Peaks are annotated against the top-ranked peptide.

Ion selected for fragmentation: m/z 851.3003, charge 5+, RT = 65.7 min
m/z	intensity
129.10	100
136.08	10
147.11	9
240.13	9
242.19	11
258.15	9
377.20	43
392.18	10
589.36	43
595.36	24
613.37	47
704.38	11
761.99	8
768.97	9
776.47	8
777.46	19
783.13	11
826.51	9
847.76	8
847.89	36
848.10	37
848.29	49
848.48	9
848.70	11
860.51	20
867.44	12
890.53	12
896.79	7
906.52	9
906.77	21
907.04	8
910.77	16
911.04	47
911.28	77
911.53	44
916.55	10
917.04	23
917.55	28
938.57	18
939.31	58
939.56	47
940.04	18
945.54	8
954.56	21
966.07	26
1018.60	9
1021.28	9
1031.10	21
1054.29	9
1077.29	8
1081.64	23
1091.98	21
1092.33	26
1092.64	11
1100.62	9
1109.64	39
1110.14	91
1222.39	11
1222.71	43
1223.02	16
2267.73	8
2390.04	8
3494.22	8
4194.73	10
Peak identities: {"y1": 147.11, "y3": 377.20, "y5": 589.36, "y6": 704.38, "y7": 867.44, "y16++": 916.55, "y17++": 966.07, "y20++": 1109.64, "b5": 613.37, "y1-H2O": 129.10, "y2-H2O": 258.15, "y20-H2O++": 1100.62, "b5-H2O": 595.36, "b17-NH3++": 945.54, "p-NH3^5": 847.89, "int LYD": 392.18, "immonium Y": 136.08, "p-NH3^5 M+1": 848.10, "p-NH3^5 M+2": 848.29, "y20++ M+1": 1110.14}
Ranked matches:
1. [Gln->pyro-Glu]-QFLKLGGLQVLRTLVQEKGTEVLAVRVVTLLYDLVTEK (60%)
Neutral mass: 4251.465 Da

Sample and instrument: The sample material stems from Homo sapiens. Digestion: trypsin. These are HCD spectra.